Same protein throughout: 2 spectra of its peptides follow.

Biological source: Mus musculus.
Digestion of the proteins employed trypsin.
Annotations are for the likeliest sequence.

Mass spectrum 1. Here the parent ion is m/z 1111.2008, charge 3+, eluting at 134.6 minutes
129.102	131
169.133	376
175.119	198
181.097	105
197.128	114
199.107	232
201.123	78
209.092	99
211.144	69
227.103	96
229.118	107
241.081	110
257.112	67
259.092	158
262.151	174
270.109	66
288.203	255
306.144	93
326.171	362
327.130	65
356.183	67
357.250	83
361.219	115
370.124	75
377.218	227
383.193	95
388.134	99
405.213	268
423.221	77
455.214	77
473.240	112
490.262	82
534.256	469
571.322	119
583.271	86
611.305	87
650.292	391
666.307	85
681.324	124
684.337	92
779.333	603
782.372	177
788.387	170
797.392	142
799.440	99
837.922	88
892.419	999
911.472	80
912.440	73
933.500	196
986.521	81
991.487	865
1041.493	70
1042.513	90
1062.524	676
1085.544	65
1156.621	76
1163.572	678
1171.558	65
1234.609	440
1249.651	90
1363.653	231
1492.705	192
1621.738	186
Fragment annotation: PV-28 internal (169.133), y1 (175.119), PV internal (197.128), a2 (199.107), TV internal (201.123), b2-18 (209.092), PL internal (211.144), b2 (227.103), VE internal (229.118), EE-18 internal (241.081), EE internal (259.092), y2 (262.151), b3-18 (306.144), PVE internal (326.171), y3 (361.219), EEE-18 internal (370.124), FTK internal (377.218), EEE internal (388.134), b4-18 (405.213), b4 (423.221), PLED internal (455.214), y4-17 (473.240), y4 (490.262), b5-18 (534.256), PLEDQ internal (583.271), y5 (650.292), b6-18 (681.324), y6 (779.333), b7-18 (782.372), b14-18(2+) (797.392), y7 (892.419), y8 (991.487), y9 (1062.524), y10 (1163.572), y11 (1234.609), b11-18 (1249.651), y12 (1363.653), y13 (1492.705), y14 (1621.738)
Potential peptides:
  EPPVEFTKPLEDQTVEEEATAVLEC[Carbamidomethyl]EVSR | 0.99

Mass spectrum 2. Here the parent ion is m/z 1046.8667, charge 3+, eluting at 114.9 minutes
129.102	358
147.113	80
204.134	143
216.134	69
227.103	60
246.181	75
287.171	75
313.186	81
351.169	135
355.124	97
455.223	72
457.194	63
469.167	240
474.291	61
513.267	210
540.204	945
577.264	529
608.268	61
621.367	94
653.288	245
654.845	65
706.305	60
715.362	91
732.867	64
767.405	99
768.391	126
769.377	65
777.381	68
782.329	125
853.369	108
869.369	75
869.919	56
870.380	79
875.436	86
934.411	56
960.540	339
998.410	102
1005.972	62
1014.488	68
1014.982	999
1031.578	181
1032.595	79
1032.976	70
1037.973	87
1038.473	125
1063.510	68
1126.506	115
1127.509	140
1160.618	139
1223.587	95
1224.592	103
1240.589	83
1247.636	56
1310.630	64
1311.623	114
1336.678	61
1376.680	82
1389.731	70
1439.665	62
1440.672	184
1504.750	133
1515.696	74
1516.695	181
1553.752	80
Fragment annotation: y1-18 (129.102), y1 (147.113), y2 (246.181), b5 (455.223), y4 (474.291), y5 (621.367), b14(2+) (732.867), b8 (767.405), b15(2+) (768.391), b17(2+) (875.436), y8 (960.540), y9 (1031.578), y10 (1160.618), b12 (1223.587), b12 iso1 (1224.592), b13 (1336.678), y12 (1389.731), y13 (1504.750)
Potential peptides:
  [Gln->pyro-Glu]-QGASKPSKPTEEIQAVDTQEAPEIFLDVK | 0.99

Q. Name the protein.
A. Titin (Ttn, A2ASS6).